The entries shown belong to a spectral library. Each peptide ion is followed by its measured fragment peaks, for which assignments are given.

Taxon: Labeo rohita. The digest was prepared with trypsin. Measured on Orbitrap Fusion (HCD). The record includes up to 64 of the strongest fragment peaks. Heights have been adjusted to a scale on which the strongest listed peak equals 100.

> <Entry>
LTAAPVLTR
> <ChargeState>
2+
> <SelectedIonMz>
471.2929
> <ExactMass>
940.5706
M/Z        Rel. Int.  label
================================
102.054    4
110.070    16
120.080    23
129.101    20
130.085    15
136.074    80
142.121    13
143.117    6
145.096    6          TA-CO internal
147.111    13
152.106    10
157.095    5
157.132    6
169.132    13
171.112    5
173.090    12         TA internal
173.472    30
175.117    27         y(1)
183.148    8
185.164    7
186.122    10
187.142    45         a(2)
192.100    21
197.127    47         b(2)-H2O
201.122    4
215.137    26         b(2)
235.143    4
237.122    16
244.128    7          TAA internal
247.105    5
249.157    20
251.099    5
258.143    4
261.121    7
267.107    6
268.163    51         b(3)-H2O
286.174    9          b(3)
293.187    27         y(5)(2+)
334.156    7
372.222    6          y(3)-NH3
389.249    9          y(3)
392.157    5
407.193    5
421.261    7
435.195    7
446.225    5
488.314    4          y(4)
514.283    4
521.208    4
564.240    18
568.341    6          y(5)-NH3
570.254    6
585.368    100        y(5)
621.366    4
622.369    9
656.404    35         y(6)
667.305    24
677.324    37
681.311    8
727.440    100        y(7)
737.393    13
778.367    22
828.485    34         y(8)
838.472    12
Confidence in the match: 0.99

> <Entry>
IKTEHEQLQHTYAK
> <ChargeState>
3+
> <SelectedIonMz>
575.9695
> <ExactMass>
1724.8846
M/Z        Rel. Int.  label
================================
110.070    9          imm(H)
127.085    5
129.101    66         y(1)-H2O
130.086    4          y(1)-NH3
145.096    6
146.657    8
146.669    7
147.112    11         y(1)
149.022    3
155.081    4
173.471    24
185.091    3
204.133    4
218.147    6          y(2)
221.083    12
239.093    9
242.185    6          b(2)
243.148    3
267.108    4
281.050    4
285.008    13
299.060    13
355.068    100
355.118    4
368.154    5          TEH internal
373.078    5
381.209    6          y(3)
385.180    4
413.692    6
415.033    6
418.990    6
440.725    5
469.235    4
482.257    9          y(4)
489.056    4
532.600    4
538.272    12         y(13)(3+)
569.609    4
569.958    5          p-H2O(3+)
570.283    5          p-NH3(3+)
619.310    12         y(5)
625.274    7
626.257    5
627.811    16         y(10)(2+)
639.341    5
643.277    7
669.806    5
692.334    7          y(11)(2+)
696.366    7
733.853    7          y(12)-H2O(2+)
734.347    8          y(12)-NH3(2+)
742.854    30         y(12)(2+)
747.379    5          y(6)
770.332    4
783.400    5
787.347    4
798.901    3
806.903    18         y(13)(2+)
860.450    5          y(7)
880.444    6
937.462    5
976.409    3
988.520    4          y(8)
1117.565   4          y(9)
Confidence in the match: 0.99

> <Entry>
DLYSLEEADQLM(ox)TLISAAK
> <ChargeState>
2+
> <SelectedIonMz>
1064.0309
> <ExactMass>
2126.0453
M/Z        Rel. Int.  label
================================
120.080    11
129.101    11         y(1)-H2O
130.085    7          y(1)-NH3
136.074    65         imm(Y)
147.112    18         y(1)
173.127    10
173.475    89
201.122    51         a(2)
218.148    25         y(2)
229.116    50         b(2)
233.091    8          YS-H2O internal
241.061    7
243.131    7          LE internal
251.101    13         YS internal
289.185    24         y(3)
314.147    7
330.163    11         SLE internal
332.160    7
346.174    14
347.158    8
364.181    8          a(3)
370.103    10
376.216    100        y(4)
392.179    35         b(3)
411.219    13
453.141    41
461.199    72         b(4)-H2O
471.151    19
479.210    38         b(4)
489.298    34         y(5)
493.230    8
546.292    13
558.264    8
566.222    21
574.283    22         b(5)-H2O
592.291    10         b(5)
602.385    16         y(6)
703.314    7
703.431    26         y(7)
721.335    13         b(6)
786.466    16         y(8)-CH4SO
850.453    22
899.544    14         y(9)-CH4SO
963.546    26         y(9)
964.536    8
1027.608   9          y(10)-CH4SO
1089.597   8
1091.604   19         y(10)
1142.623   23
1157.054   10
1157.532   17
1206.628   50         y(11)
1213.653   21
1223.572   8
1277.661   50         y(12)
1278.649   25
1342.705   22         y(13)-CH4SO
1389.678   7          y(13)-NH3
1406.703   43         y(13)
1471.750   20         y(14)-CH4SO
1518.731   9          y(14)-NH3
1535.745   39         y(14)
1648.820   7          y(15)
1735.839   7
Confidence in the match: 0.99

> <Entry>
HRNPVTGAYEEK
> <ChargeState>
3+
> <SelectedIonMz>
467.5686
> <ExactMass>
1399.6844
M/Z        Rel. Int.  label
================================
101.070    5
102.054    9          imm(E)
106.937    4
110.071    23         imm(H)
112.992    4
115.442    4
128.464    4
129.101    32         y(1)-H2O
136.075    13         imm(Y)
147.112    7          y(1)
159.074    5
160.797    4
171.178    6
173.472    100
175.118    16
189.737    5
192.807    5
199.051    5
203.974    5
204.608    9          b(3)(2+)
239.136    7
244.074    13
253.133    14         b(4)(2+)
261.351    7
276.155    7          y(2)
288.670    49
302.669    10         b(5)(2+)
306.086    7
335.704    11
355.859    7
366.329    6
369.731    7
379.083    8
396.190    7
400.227    13
408.206    8          b(3)
441.963    8
464.253    12
532.781    10
569.259    7
696.321    8          y(6)
705.338    6
797.363    13         y(7)
Confidence in the match: 0.99

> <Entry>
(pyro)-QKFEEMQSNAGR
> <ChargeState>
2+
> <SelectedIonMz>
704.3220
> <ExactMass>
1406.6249
M/Z        Rel. Int.  label
================================
102.055    7          imm(E)
110.070    17
112.879    8
115.162    8
120.079    21         imm(F)
129.101    58
129.110    11         imm(R)
132.075    13
136.074    20
143.116    11
147.111    24
148.153    10
159.184    10
167.092    18
171.073    12
173.477    100
175.118    25         y(1)
180.012    12
198.085    25
222.123    13         b(2)-H2O
232.112    15
232.136    24         y(2)
240.132    47         b(2)
243.107    34         NAG internal
244.164    35
302.634    12
367.652    11
369.187    16         b(3)-H2O
387.198    27         b(3)
498.231    19         b(4)-H2O
504.247    36         y(5)
592.289    14
593.278    17
632.303    40         y(6)
645.281    15         b(5)
655.299    14
695.351    17
763.350    44         y(7)
776.315    17         b(6)
807.389    21
892.388    35         y(8)
935.401    18
936.420    34
993.511    16
998.496    14
1021.425   32         y(9)
1035.482   32
1036.484   33
1106.587   32
1109.608   16
1146.564   20
1163.521   20
1164.529   20
1168.492   24         y(10)
Confidence in the match: 0.99

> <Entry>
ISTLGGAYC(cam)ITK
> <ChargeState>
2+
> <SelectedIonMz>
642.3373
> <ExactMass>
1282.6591
M/Z        Rel. Int.  label
================================
102.054    4
110.070    10
120.079    6
129.101    13         y(1)-H2O
130.085    5          y(1)-NH3
136.074    7          imm(Y)
143.116    6
147.111    8          y(1)
155.116    4
169.132    5
171.075    4
173.090    5
173.127    15         a(2)
173.465    8
175.117    12
183.111    6          b(2)-H2O
187.142    23         TL-CO internal
197.126    6          TL-H2O internal
201.122    14         b(2)
204.133    4
215.137    9          TL internal
216.096    4
221.101    8
225.096    5
240.132    4
244.092    5
248.158    8          y(2)
249.096    15
254.147    5
266.148    13
267.107    33
284.122    4
284.158    43         b(3)-H2O
302.169    7          b(3)
333.186    7
336.128    14
354.138    17
359.191    4          STLG internal
361.241    5          y(3)
446.269    11
509.178    4
513.349    4
521.272    9          y(4)
532.319    6
533.270    6          y(10)-H2O(2+)
545.336    4
567.789    5
623.813    5
631.388    5
684.333    11         y(5)
705.367    10
745.371    5
755.373    7          y(6)
812.393    22         y(7)
834.403    7
869.412    100        y(8)
928.519    27
929.522    32
962.463    8
982.495    27         y(9)
1015.549   18
1016.553   21
1083.540   15         y(10)
1170.573   20         y(11)
Confidence in the match: 0.99